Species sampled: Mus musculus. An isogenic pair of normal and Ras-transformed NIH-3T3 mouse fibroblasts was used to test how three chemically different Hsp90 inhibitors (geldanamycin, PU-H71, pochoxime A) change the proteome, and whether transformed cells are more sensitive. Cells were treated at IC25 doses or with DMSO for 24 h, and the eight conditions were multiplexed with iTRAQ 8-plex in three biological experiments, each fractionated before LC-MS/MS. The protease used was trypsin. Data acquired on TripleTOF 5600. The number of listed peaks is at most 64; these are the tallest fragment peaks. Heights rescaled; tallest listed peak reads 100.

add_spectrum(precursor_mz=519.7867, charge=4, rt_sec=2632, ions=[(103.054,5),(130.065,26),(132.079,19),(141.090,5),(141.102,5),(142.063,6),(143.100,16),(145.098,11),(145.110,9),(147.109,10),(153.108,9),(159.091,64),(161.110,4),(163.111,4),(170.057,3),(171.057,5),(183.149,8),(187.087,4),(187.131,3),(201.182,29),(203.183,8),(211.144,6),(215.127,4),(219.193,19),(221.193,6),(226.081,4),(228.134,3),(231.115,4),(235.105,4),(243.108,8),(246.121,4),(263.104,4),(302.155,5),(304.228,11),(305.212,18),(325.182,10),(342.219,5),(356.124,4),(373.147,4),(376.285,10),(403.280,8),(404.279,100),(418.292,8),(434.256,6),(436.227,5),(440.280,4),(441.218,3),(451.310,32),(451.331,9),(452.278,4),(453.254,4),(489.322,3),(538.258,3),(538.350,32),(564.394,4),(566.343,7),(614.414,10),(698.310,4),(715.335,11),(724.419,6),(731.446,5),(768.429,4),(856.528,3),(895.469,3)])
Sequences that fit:
1. [iTRAQ8plex]-VPLNQFDFSWSK[iTRAQ8plex] [firm]
Mods: an iTRAQ 8-plex tag on the N-terminus and an iTRAQ 8-plex tag on K12; Elemental formula: C84[13C]14H146N22[15N]2O25; Error: -6.0 ppm; From protein: ATP-dependent RNA helicase DDX18 (Ddx18, Q8K363); Protein positions: 536-547; Taxon: Mus musculus; Precursor neutral mass: 2075.118 Da
Matched peaks:
159.091 imm W
305.212 tag ion
376.285 a1+
404.279 b1+
451.310 y1+
538.350 y2+
614.414 b3+
715.335 internal-PLNQFD
724.419 y3+
856.528 b5+